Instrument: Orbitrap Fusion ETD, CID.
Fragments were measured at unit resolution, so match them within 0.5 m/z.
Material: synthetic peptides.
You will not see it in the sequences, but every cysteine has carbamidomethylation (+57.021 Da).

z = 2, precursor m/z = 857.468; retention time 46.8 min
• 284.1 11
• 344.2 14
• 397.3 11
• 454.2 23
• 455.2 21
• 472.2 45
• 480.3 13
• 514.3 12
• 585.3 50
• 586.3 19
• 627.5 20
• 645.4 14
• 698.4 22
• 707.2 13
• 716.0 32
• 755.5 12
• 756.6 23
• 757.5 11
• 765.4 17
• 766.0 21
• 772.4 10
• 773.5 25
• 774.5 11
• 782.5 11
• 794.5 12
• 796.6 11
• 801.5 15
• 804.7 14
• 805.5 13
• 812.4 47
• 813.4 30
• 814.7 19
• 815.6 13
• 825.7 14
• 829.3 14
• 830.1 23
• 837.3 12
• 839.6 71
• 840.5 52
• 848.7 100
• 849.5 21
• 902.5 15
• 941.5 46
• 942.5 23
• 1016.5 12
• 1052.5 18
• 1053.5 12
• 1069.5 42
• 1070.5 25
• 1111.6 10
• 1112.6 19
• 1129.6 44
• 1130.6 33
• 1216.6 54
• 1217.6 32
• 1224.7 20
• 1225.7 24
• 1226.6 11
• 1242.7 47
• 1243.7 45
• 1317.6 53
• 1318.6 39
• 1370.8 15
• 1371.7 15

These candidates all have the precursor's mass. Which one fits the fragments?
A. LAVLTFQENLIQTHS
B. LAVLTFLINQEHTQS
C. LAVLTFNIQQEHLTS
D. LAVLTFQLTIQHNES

Answer: A
Counting the matched b and y ions gives 21 for A, 11 for B, 10 for C and 11 for D.

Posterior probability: 0.90
Identified fragments: p-H2O²⁺ (848.7), y(10) (1216.6), y(11) (1317.6), y(5) (585.3), y(7) (812.4), b(11) (1242.7), y(8) (941.5), b(11) iso1 (1243.7), y(4) (472.2), b(10) (1129.6), y(9) (1069.5), y(11) iso1 (1318.6), b(10) iso1 (1130.6), y(10) iso1 (1217.6), y(12)²⁺ (716.0), y(7) iso1 (813.4), y(9) iso1 (1070.5), b(7) (773.5), b(11)-NH3 (1225.7), y(4)-H2O (454.2), y(8) iso1 (942.5), y(6) (698.4), b(6)-H2O (627.5), b(11)-H2O (1224.7), b(10)-NH3 (1112.6), y(5) iso1 (586.3), y(9)-NH3 (1052.5), y(13)²⁺ (765.4), b(12) (1370.8), b(8) (902.5), b(12) iso1 (1371.7), y(3) (344.2), b(6) (645.4), b(5)-H2O (480.3), b(9) (1016.5), b(7)-H2O (755.5), y(9)-NH3 iso1 (1053.5), b(11)-NH3 iso1 (1226.6), b(7) iso1 (774.5), b(3) (284.1), b(4) (397.3), b(10)-H2O (1111.6)